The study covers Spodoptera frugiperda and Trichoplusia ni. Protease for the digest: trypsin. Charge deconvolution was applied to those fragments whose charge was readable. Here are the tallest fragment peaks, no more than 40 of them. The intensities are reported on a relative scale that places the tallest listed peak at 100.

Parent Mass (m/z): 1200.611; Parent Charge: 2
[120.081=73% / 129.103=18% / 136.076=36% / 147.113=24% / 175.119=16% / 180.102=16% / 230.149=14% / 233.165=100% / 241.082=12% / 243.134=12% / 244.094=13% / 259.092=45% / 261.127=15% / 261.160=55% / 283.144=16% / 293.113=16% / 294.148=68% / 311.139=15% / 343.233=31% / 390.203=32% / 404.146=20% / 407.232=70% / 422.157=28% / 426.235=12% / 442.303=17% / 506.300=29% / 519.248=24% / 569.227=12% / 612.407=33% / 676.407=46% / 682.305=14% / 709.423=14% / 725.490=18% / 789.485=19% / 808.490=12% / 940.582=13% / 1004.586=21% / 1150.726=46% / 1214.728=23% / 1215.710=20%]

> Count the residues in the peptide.
20 residues.

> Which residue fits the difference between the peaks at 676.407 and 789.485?
The two peaks differ by 113.078; this matches leucine or isoleucine (L/I), residue mass 113.084.

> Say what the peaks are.
147.113 = y(1); 294.148 = y(2); 407.232 = y(3); 506.300 = y(4); 676.407 = y(6); 789.485 = y(7); 1004.586 = y(9); 1214.728 = y(11); 261.160 = b(2); 390.203 = b(3); 519.248 = b(4); 682.305 = b(5); 129.103 = y(1)-H2O; 230.149 = y(2)-CH4SO; 343.233 = y(3)-CH4SO; 442.303 = y(4)-CH4SO; 612.407 = y(6)-CH4SO; 725.490 = y(7)-CH4SO; 940.582 = y(9)-CH4SO; 1150.726 = y(11)-CH4SO; 233.165 = a(2); 241.082 = EE-H2O internal; 243.134 = IE internal; 244.094 = DQ internal; 259.092 = EE internal; 261.127 = LM[Oxidation] internal; 283.144 = YF-CO internal; 293.113 = EY internal; 311.139 = YF internal; 404.146 = EEY-H2O internal; 422.157 = EEY internal; 426.235 = PLSQ internal; 569.227 = EEYF internal; 120.081 = immonium F; 136.076 = immonium Y

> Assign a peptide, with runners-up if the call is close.
- FIEEYFDQNPLSQLGLVLM[Oxidation]K: 0.99